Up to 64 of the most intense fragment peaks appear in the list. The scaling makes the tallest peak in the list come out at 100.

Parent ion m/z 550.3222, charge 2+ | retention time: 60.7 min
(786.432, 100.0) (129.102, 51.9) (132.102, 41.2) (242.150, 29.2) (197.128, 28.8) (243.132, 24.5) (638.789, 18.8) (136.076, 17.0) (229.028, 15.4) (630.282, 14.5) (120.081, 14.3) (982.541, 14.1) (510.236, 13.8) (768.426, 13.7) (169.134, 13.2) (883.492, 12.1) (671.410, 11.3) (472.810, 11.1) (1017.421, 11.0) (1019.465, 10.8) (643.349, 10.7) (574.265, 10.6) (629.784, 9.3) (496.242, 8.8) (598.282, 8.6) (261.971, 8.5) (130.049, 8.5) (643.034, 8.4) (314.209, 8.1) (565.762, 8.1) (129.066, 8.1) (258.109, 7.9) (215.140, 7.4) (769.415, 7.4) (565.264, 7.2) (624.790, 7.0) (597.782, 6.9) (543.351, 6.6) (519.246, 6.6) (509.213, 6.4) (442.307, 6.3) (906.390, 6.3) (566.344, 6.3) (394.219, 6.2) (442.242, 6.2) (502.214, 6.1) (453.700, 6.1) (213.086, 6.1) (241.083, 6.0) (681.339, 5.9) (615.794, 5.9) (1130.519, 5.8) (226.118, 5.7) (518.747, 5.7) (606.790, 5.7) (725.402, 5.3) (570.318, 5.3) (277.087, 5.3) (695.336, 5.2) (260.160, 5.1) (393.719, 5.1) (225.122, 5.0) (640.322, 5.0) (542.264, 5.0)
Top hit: KLSLTQDPVV
Conf.: very high
Modifications: none
Chemical formula: C49H86N12O16
Mass error: +1.2 ppm
Protein's organism: Homo sapiens
Neutral mass: 1098.630 Da
Fragment ions: 314.209 (y3); 393.719 (b7++); 442.242 (b8++); 442.307 (b4); 543.351 (b5); 640.322 (y6-H2O); 671.410 (b6); 768.426 (b7-H2O); 769.415 (b7-NH3); 786.432 (b7); 883.492 (b8); 982.541 (b9)

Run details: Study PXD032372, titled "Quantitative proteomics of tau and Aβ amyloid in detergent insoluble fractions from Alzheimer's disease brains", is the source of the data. The specimen is from Homo sapiens. The peptides come from proteins digested with Lys-N. Mass spectrometer: Orbitrap Eclipse. Fragmentation method: HCD.